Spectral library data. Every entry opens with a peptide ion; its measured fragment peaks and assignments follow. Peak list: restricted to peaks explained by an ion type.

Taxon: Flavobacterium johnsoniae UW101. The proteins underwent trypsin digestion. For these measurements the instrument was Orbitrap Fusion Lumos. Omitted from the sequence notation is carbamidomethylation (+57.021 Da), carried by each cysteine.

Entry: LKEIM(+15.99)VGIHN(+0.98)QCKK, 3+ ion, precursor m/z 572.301
147.112 / 68 <y1>
242.185 / 47 <b2>
275.206 / 19 <y2>
371.226 / 27 <b3>
372.157 / 45 <internal EIM(+15.99)-H2O>
390.168 / 27 <internal EIM(+15.99)>
408.193 / 36 <y6++>
493.244 / 16 <y8++>
534.607 / 59 <y13+++>
563.291 / 34 <y4>
584.300 / 43 <y10-CH4SO++>
616.297 / 30 <y10++>
640.840 / 23 <y11-CH4SO++>
672.839 / 50 <y11++>
678.321 / 50 <y5>
705.361 / 56 <y12-CH4SO++>
705.862 / 59 <y12-CH4SO++ iso1>
728.354 / 52 <y12-H2O++>
728.855 / 53 <y12-H2O++ iso1>
737.360 / 100 <y12++>
769.408 / 28 <y13-CH4SO++>
801.406 / 38 <y13++>
815.379 / 85 <y6>
985.483 / 89 <y8>
1084.550 / 39 <y9>
How sure: high, 98%

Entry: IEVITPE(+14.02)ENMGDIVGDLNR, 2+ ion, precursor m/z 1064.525
175.118 / 9 <y1>
185.164 / 10 <internal VI-CO>
201.122 / 4 <internal EV-CO>
211.107 / 2 <internal EV-H2O>
213.122 / 10 <internal PE(+14.02)-CO>
213.158 / 7 <internal VI>
215.138 / 37 <a2>
229.117 / 7 <internal EV>
241.117 / 11 <internal PE(+14.02)>
243.133 / 100 <b2>
272.134 / 4 <y2-NH3>
289.160 / 5 <y2>
314.206 / 10 <a3>
324.190 / 3 <b3-H2O>
342.163 / 2 <internal TPE(+14.02)>
342.201 / 52 <b3>
370.159 / 8 <internal PE(+14.02)E>
385.216 / 3 <y3-NH3>
402.244 / 43 <y3>
427.290 / 3 <a4>
443.248 / 8 <internal EVIT>
455.284 / 2 <b4>
484.201 / 8 <internal PE(+14.02)EN>
517.270 / 4 <y4>
556.334 / 2 <b5>
557.261 / 3 <y5-NH3>
574.291 / 22 <y5>
615.241 / 4 <internal PE(+14.02)ENM>
673.359 / 15 <y6>
786.442 / 43 <y7>
786.864 / 3 <y14++>
901.467 / 7 <y8>
958.489 / 27 <y9>
1089.528 / 14 <y10>
1186.545 / 6 <y11-NH3>
1203.570 / 21 <y11>
1314.599 / 4 <y12-H2O>
1332.610 / 15 <y12>
1475.669 / 8 <y13>
1554.711 / 3 <y14-H2O>
1555.697 / 8 <y14-NH3>
1572.719 / 92 <y14>
1656.751 / 2 <y15-NH3>
1673.764 / 16 <y15>
1786.848 / 5 <y16>
How sure: fairly high, 90%

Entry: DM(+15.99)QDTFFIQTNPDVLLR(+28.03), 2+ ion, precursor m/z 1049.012
199.070 / 9 <b2-CH4SO>
203.149 / 6 <y1>
212.102 / 5 <internal NP>
213.086 / 4 <internal PD>
244.091 / 8 <internal QD>
263.068 / 31 <b2>
276.099 / 6 <internal M(+15.99)Q>
299.205 / 5 <y2-NH3>
312.153 / 7 <internal PDV>
316.233 / 10 <y2>
327.128 / 27 <b3-CH4SO>
345.138 / 6 <internal QDT>
346.138 / 9 <internal DTF-H2O>
364.148 / 5 <internal DTF>
373.115 / 5 <b3-H2O>
391.126 / 19 <b3>
425.237 / 4 <internal PDVL>
429.316 / 21 <y3>
442.154 / 6 <b4-CH4SO>
489.125 / 4 <b4-NH3>
506.153 / 11 <b4>
511.216 / 5 <internal DTFF>
528.383 / 68 <y4>
589.189 / 11 <b5-H2O>
607.198 / 8 <b5>
690.269 / 5 <b6-CH4SO>
723.435 / 12 <y6-NH3>
736.258 / 8 <b6-H2O>
740.462 / 54 <y6>
754.268 / 7 <b6>
837.337 / 5 <b7-CH4SO>
837.477 / 9 <y7-NH3>
854.504 / 31 <y7>
901.335 / 6 <b7>
955.550 / 52 <y8>
1065.598 / 15 <y9-H2O>
1066.585 / 25 <y9-NH3>
1083.608 / 100 <y9>
1178.682 / 5 <y10-H2O>
1179.668 / 6 <y10-NH3>
1196.691 / 86 <y10>
1343.758 / 81 <y11>
1490.823 / 35 <y12>
1591.874 / 18 <y13>
1706.895 / 13 <y14>
How sure: fairly high, 90%